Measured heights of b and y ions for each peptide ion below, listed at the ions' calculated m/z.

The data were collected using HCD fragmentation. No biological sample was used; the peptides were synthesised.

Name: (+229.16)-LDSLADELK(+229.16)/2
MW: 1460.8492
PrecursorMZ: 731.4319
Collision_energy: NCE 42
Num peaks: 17
343.254 35 b1
376.276 72 y1
458.281 100 b2
459.279 8 y6++
489.360 34 y2
545.313 47 b3
618.402 39 y3
658.397 26 b4
729.434 16 b5
733.429 15 y4
804.466 19 y5
844.461 54 b6
917.551 5 y6
973.504 23 b7
1004.583 13 y7
1086.588 6 b8
1119.609 7 y8

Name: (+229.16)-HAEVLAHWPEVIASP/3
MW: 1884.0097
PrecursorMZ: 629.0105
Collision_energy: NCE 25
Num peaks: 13
116.071 62 y1
203.103 46 y2
274.140 4 y3
494.282 9 b7++
587.322 16 b8++
700.370 17 b10++
749.904 100 b11++
806.446 74 b12++
841.964 68 b13++
850.498 5 b6
885.480 35 b14++
987.557 7 b7
1173.637 7 b8

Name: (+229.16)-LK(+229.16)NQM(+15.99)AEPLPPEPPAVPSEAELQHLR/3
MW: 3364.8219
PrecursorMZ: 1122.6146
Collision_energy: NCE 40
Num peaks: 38
175.119 10 y1
288.203 3 y2
343.254 5 b1
350.760 3 b2++
407.781 3 b3++
425.262 6 y3
471.810 19 b4++
545.328 15 b5++
553.320 4 y4
580.847 13 b6++
590.309 8 y10++
645.368 46 b7++
666.405 16 y5
693.894 17 b8++
700.512 10 b2
750.436 9 b9++
772.415 28 y14++
795.447 3 y6
814.555 13 b3
866.484 17 y7
933.989 11 y17++
942.614 16 b4
995.527 4 y8
1082.559 7 y9
1089.649 4 b5
1160.686 4 b6
1179.612 100 y10
1278.680 11 y11
1289.729 11 b7
1349.717 9 y12
1350.720 4 b21++
1386.781 4 b8
1446.770 19 y13
1499.866 5 b9
1543.823 34 y14
1672.865 3 y15
1769.918 6 y16
1866.971 5 y17

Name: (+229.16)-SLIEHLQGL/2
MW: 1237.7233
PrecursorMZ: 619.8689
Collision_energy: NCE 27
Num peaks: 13
132.102 2 y1
317.182 16 y3
405.240 35 b5++
430.266 7 y4
461.782 33 b6++
525.811 100 b7++
543.370 4 b3
554.322 34 b8++
567.325 5 y5
672.413 15 b4
696.367 1 y6
809.472 19 b5
922.556 21 b6

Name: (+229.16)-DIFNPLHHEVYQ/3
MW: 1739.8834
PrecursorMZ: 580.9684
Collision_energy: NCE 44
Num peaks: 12
147.076 80 y1
310.140 17 y2
345.197 88 b1
458.281 75 b2
533.798 11 b7++
602.327 5 b8++
605.350 49 b3
666.849 6 b9++
719.393 100 b4
816.445 20 b5
929.529 35 b6
1066.588 7 b7

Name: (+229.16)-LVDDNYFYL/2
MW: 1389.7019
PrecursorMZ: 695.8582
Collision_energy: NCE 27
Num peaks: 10
132.102 2 y1
295.165 67 y2
442.234 4 y3
442.323 3 b2
557.350 4 b3
672.377 7 b4
786.419 55 b5
949.483 100 b6
1096.551 96 b7
1259.615 4 b8